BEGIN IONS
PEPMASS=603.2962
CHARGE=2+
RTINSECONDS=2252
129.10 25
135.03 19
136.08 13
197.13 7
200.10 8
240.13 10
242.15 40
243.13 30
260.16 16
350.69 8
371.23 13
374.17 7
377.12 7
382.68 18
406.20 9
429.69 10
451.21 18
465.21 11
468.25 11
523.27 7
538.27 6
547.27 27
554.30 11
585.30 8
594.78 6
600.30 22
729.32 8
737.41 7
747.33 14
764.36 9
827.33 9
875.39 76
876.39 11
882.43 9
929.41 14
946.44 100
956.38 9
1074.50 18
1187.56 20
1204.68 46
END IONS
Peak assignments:
- int. QA, 200.10
- b2-H2O+, 240.13
- y2-H2O+, 242.15
- y2-NH3+, 243.13
- y2+, 260.16
- b3+, 371.23
- b6++, 374.17
- int. NDM[Oxidation], 377.12
- b7-NH3++, 429.69
- b8-NH3++, 465.21
- b4-NH3+, 468.25
- parent-NH3++, 594.78
- b5+, 600.30
- b6-H2O+, 729.32
- b6+, 747.33
- b7+, 875.39
- b8-CH4SO+, 882.43
- b8-NH3+, 929.41
- b8+, 946.44
- b9+, 1074.50
Rank 1: KELNDM[Oxidation]QAQL
Match confidence: 0.99
Formula: C49H84N14O19S
Explained intensity: 60%
Protein match: Rho-associated protein kinase 1 (ROCK1, Q13464)
Species: Homo sapiens

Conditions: The sample was taken from Homo sapiens. Sample conditions: material: primary tumor tissue (colon); clinical group: colorectal adenocarcinoma; extract: HLA class I peptides (W6/32 immunoprecipitation). Which protease was used? None; the peptides were measured undigested. The mass spectrometer was Orbitrap Ascend.